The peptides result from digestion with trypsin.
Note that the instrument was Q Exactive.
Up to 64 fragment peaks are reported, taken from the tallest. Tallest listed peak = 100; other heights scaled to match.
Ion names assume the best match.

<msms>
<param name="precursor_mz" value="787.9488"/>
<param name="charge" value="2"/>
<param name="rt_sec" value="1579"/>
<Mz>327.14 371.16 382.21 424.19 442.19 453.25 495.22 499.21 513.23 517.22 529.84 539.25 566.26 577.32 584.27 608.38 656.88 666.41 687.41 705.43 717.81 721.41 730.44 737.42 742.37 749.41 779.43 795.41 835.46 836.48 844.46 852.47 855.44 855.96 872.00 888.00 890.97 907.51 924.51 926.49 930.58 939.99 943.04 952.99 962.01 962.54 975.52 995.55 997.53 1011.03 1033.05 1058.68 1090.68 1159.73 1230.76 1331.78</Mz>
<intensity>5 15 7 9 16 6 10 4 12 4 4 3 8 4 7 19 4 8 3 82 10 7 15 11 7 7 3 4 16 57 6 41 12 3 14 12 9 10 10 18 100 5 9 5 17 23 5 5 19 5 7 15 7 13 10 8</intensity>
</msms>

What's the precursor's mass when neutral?
Multiplying (m/z − 1.00728) by 2 gives a neutral mass of 1573.883 Da.

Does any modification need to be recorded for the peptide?
No reportable modification.

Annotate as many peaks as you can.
[(608.38, "y6"), (705.43, "y7 +P"), (930.58, "y9 +PK"), (1058.68, "y10 +K"), (529.84, "y10^2"), (1159.73, "y11 +T"), (1230.76, "y12 +A"), (666.41, "y13^2 +T"), (730.44, "y15^2 +GA"), (517.22, "b6"), (742.37, "b8 +KP"), (499.21, "b6-H2O"), (852.47, "b9-H2O"), (779.43, "p-NH3^2")]

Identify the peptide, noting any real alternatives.
DGATATKPKPPPIGPK, probability 99%

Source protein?
Photosystem I reaction center subunit IV A, chloroplastic (PSAE1, Q9S831), residues 67 to 82; number of other genes with the same peptide: 2.